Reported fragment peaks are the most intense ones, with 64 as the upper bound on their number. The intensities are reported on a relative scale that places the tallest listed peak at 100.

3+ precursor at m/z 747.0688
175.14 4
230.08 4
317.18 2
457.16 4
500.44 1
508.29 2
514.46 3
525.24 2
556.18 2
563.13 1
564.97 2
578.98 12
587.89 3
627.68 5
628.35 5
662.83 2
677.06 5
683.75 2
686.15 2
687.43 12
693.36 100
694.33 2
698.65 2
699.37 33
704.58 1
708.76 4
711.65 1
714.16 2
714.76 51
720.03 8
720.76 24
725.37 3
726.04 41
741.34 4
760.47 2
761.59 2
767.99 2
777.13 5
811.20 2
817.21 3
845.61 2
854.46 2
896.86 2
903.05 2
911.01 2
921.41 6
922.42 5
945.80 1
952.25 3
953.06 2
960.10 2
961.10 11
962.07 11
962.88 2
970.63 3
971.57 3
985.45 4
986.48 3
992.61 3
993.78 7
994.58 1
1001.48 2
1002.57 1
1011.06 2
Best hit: [+229.1629]-SAS[+79.9663]VNK[+229.1629]EPVSLPGIM[+15.9949]R
Certainty: highly likely, 90%
Next best: [+229.1629]-S[+79.9663]ASVNK[+229.1629]EPVSLPGIM[+15.9949]R [less likely, 5%]
Too few site-determining ions to place the modification firmly.
Mods: a TMT 6/10/11-plex tag on the N-terminus, phosphorylation on S3, a TMT 6/10/11-plex tag on K6 and oxidation on M15 | Formula: C88[13C]8H166N23[15N]2O31PS | Monoisotopic mass: 2238.1849 Da | Matched intensity: 34% | Cleavages seen: 3 of 15 | Residues whose order the peaks leave open: S1-E7, P8-V9, S10-M15
Peak annotations under the best match: 175.14 [y1], 457.16 [b3-H3PO4], 514.46 [b6-H3PO4++], 578.98 [b7-H3PO4++], 677.06 [b9-H3PO4++], 714.76 [prec-H3PO4+++], 720.76 [b10-H3PO4++], 726.04 [b9++], 777.13 [b11-H3PO4++], 985.45 [y9]

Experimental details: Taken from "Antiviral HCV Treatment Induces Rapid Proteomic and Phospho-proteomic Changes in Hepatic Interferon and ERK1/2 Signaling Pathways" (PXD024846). Species of origin: Homo sapiens. Conditions of this sample: material: liver biopsy; clinical group: chronic hepatitis C virus infection; treatment: before and after direct-acting antiviral therapy mixed in TMT plex. Run on Orbitrap Fusion. Fragments were measured at unit resolution, so match them within 0.5 m/z.